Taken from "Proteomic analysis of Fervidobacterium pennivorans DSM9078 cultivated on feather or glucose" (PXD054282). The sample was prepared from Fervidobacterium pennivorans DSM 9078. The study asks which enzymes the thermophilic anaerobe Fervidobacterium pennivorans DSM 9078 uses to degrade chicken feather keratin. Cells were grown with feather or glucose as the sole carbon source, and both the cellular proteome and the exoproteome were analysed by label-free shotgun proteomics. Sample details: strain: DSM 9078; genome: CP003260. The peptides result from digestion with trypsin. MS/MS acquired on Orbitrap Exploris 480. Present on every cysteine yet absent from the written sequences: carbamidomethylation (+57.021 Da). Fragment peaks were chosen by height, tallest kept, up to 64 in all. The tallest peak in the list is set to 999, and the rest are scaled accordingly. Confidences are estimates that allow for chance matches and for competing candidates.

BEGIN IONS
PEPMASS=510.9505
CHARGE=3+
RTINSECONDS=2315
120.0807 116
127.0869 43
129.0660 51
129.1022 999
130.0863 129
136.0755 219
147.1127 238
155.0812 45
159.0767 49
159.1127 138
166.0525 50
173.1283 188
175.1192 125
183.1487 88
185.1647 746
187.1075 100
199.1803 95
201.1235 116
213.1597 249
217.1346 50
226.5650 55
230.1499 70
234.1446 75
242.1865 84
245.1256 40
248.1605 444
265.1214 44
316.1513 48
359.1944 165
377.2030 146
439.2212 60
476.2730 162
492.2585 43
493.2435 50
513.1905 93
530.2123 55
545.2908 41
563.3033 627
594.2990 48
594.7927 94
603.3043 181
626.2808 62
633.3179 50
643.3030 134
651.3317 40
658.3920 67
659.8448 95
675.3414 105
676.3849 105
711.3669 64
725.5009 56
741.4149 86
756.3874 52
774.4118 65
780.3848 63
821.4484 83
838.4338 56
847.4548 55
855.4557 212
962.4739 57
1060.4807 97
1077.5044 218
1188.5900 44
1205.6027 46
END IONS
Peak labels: 129.10: y1-18, 130.09: y1-17, 147.11: y1, 159.11: internal SV-28, 173.13: internal IS-28, 185.16: a2, 187.11: internal SV, 201.12: internal IS, 213.16: b2, 230.15: y2-18, 242.19: internal IK, 248.16: y2, 316.15: internal SVE, 359.19: y3-18, 377.20: y3, 476.27: y4, 545.29: y5-18, 563.30: y5, 594.30: y11-18^2, 594.79: y11-17^2, 603.30: y11^2, 651.33: y12-17^2, 659.84: y12^2, 676.38: y6, 741.41: b7, 838.43: b8-17, 847.45: y8, 855.46: b8, 962.47: y9, 1060.48: y10-17, 1077.50: y10, 1205.60: y11
Candidate: VIIKDDGNISVETK [0.99]
Theoretical neutral mass: 1529.8301 Da
Mass error: -0.3 ppm
Matched intensity: 73%
Bond coverage: 12 of 13
Source protein: ATP-dependent zinc metalloprotease FtsH (ftsH, H9UAJ7)
Residues: 55-68
Species: Fervidobacterium pennivorans